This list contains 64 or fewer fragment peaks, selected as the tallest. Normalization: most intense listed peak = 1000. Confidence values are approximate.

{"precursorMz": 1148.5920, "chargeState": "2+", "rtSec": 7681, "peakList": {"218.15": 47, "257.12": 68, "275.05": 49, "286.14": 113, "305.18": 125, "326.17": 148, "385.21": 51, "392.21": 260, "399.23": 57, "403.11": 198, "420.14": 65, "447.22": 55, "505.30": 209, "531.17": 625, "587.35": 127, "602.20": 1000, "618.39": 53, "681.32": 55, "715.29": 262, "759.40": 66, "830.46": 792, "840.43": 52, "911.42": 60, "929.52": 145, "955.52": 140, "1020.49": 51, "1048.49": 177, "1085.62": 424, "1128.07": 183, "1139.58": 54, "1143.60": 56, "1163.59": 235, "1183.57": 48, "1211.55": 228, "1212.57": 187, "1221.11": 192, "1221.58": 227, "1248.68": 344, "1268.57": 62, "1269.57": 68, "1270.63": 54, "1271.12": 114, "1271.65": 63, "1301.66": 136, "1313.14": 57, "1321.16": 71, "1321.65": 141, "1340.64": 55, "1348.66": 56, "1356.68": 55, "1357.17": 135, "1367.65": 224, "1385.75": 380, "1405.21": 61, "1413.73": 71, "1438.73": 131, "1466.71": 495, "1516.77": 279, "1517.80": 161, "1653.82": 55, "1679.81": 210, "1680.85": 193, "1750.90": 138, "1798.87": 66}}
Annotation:
m/z 218.15: y2
m/z 286.14: b3
m/z 305.18: y3
m/z 326.17: PDI internal
m/z 392.21: y4
m/z 399.23: b4
m/z 447.22: GELF internal
m/z 505.30: y5
m/z 618.39: y6
m/z 830.46: y8
m/z 840.43: y15++
m/z 911.42: b8
m/z 929.52: y9
m/z 1020.49: a9
m/z 1048.49: b9
m/z 1085.62: y11
m/z 1139.58: parent-H2O++
m/z 1211.55: b10
m/z 1248.68: y12
m/z 1268.57: b11
m/z 1269.57: b11 isotope
m/z 1367.65: b12
m/z 1385.75: y13
m/z 1466.71: b13
m/z 1516.77: y14
m/z 1679.81: y15
m/z 1750.90: y16
Peptide call: VGELFAYMHYGVVPDILSSAK, probability 0.99
Modifications: none | Elemental formula: C107H162N24O30S | Monoisotopic mass: 2295.1609 Da | Matched intensity: 49% | Bond coverage: 16 of 20 | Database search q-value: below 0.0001 | Neutral mass: 2295.169 Da
Probable second peptide in the scan: C(+57.02)MQQALATVDAPIDYLNTHGTSTPVGDVAEIR, 3+, precursor 1148.55. Ions: b3 420.14, y5 587.35, y7 759.40, y9 955.52, y11 1143.60, y13 1301.66, y14 1438.73, y16 1653.82

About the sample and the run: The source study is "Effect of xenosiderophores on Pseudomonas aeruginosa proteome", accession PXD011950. The analysed material came from Pseudomonas aeruginosa PAO1. Conditions of this sample: strain: PAO1; material: cell lysate; medium: iron-starvation medium. Protein digestion was performed with trypsin. MS used: Q Exactive.